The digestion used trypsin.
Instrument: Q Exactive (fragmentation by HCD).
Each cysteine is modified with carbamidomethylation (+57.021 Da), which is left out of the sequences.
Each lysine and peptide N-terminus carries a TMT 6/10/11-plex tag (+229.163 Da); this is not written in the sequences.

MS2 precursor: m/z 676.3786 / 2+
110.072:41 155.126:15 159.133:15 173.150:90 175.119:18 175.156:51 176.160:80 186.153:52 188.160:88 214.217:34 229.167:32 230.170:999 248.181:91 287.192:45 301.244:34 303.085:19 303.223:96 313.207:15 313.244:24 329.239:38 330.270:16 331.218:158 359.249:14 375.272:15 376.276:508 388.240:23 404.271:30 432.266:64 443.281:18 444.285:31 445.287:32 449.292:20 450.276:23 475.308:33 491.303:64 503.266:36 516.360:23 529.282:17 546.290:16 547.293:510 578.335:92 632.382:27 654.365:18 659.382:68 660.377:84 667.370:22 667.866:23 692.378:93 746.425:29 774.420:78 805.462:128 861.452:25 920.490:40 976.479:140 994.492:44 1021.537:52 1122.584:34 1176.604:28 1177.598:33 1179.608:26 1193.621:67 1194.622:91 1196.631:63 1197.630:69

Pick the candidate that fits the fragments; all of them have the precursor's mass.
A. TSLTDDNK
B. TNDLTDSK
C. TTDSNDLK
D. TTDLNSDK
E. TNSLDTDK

D. Matched ions (b and y): 5 for A, 6 for B, 8 for C, 14 for D and 6 for E.

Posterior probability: 99%
Fragment annotation: whole tag (230.170); a1 (303.223); b1 (331.218); y1-NH3 (359.249); y1 (376.276); a2 (404.271); b2 (432.266); y2 (491.303); b3-H2O (529.282); b3 (547.293); y3 (578.335); a4 (632.382); b4 (660.377); precursor-H2O^2 (667.370); precursor-NH3^2 (667.866); y4 (692.378); a5 (746.425); b5 (774.420); y5 (805.462); b6 (861.452); y6 (920.490); b7 (976.479); y7 (1021.537)